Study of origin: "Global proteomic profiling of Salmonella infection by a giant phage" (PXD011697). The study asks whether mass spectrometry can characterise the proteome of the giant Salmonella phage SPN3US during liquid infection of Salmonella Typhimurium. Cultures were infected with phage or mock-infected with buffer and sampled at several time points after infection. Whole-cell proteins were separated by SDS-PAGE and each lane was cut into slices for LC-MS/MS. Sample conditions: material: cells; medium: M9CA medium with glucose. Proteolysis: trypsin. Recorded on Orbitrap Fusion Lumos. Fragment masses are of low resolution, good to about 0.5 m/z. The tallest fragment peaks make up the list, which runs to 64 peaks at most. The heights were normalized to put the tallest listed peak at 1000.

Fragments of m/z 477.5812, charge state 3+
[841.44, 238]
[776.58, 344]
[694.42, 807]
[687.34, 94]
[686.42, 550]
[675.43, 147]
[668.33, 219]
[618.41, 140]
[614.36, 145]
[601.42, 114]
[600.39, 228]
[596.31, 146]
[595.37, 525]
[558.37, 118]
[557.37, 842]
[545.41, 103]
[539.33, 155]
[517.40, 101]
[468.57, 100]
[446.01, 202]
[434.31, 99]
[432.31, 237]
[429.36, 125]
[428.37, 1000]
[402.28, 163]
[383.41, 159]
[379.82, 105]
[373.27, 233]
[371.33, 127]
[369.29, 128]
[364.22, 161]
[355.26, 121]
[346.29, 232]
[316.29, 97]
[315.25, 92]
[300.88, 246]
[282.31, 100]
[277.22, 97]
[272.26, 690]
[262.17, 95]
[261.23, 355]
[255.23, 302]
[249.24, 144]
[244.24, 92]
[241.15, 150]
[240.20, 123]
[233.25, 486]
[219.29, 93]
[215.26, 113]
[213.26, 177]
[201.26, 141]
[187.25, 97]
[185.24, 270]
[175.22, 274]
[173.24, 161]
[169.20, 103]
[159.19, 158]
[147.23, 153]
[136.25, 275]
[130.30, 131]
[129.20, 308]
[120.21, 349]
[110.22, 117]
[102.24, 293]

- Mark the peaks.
  428.37 (y4), 557.37 (y5), 272.26 (y2), 686.42 (y6), 255.23 (y2-17), 175.22 (y1), 185.24 (a2), 373.27 (b3), 213.26 (b2), 539.33 (y5-18), 614.36 (b6-18), 371.33 (y3), 429.36 (y4 isotope), 355.26 (b3-18), 558.37 (y5 isotope), 545.41 (b5), 687.34 (y6 isotope)

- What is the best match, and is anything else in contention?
  VLC[Carbamidomethyl]TASIEEGVPR
Conf.: 0.99
Other contenders: none in contention